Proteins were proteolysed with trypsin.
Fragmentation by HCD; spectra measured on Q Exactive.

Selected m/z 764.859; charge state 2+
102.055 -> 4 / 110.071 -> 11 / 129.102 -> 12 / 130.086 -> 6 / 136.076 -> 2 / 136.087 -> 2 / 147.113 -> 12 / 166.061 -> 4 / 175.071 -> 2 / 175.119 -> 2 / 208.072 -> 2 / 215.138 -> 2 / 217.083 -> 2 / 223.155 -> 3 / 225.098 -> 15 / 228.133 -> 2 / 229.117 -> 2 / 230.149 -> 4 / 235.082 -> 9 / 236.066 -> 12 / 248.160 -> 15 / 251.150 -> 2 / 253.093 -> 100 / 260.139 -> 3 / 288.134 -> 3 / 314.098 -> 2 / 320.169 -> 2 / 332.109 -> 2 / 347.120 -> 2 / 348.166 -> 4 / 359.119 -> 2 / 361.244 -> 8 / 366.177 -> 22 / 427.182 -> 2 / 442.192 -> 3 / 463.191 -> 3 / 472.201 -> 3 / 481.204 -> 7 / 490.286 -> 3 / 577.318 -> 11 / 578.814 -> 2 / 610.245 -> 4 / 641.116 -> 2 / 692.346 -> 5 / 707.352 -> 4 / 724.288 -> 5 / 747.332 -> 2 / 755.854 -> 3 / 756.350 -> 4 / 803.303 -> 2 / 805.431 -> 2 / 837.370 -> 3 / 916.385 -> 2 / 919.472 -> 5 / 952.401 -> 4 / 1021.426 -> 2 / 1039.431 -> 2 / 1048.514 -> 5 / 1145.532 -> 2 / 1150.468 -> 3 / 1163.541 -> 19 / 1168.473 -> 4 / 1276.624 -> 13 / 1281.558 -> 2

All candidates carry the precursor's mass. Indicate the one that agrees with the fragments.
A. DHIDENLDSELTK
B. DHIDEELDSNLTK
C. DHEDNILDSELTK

A, i.e. DHIDENLDSELTK. b and y ions with a match: 22 for A, 14 for B and 16 for C.

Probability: 99%
What each peak is: 147.113 is y1 | 248.160 is y2 | 361.244 is y3 | 490.286 is y4 | 577.318 is y5 | 692.346 is y6 | 805.431 is y7 | 919.472 is y8 | 1048.514 is y9 | 1163.541 is y10 | 1276.624 is y11 | 707.352 is y12^2 | 253.093 is b2 | 366.177 is b3 | 481.204 is b4 | 610.245 is b5 | 724.288 is b6 | 837.370 is b7 | 952.401 is b8 | 1039.431 is b9 | 1168.473 is b10 | 1281.558 is b11 | 129.102 is y1-18 | 130.086 is y1-17 | 230.149 is y2-18 | 1145.532 is y10-18 | 235.082 is b2-18 | 348.166 is b3-18 | 463.191 is b4-18 | 1021.426 is b9-18 | 1150.468 is b10-18 | 225.098 is a2 | 755.854 is precursor-18^2 | 756.350 is precursor-17^2 | 215.138 is internal LT | 217.083 is internal SE | 223.155 is internal HI-28 | 228.133 is internal NL | 229.117 is internal ID | 251.150 is internal HI | 314.098 is internal DSE-18 | 332.109 is internal DSE | 359.119 is internal DEN | 472.201 is internal IDEN | 102.055 is E immonium | 110.071 is H immonium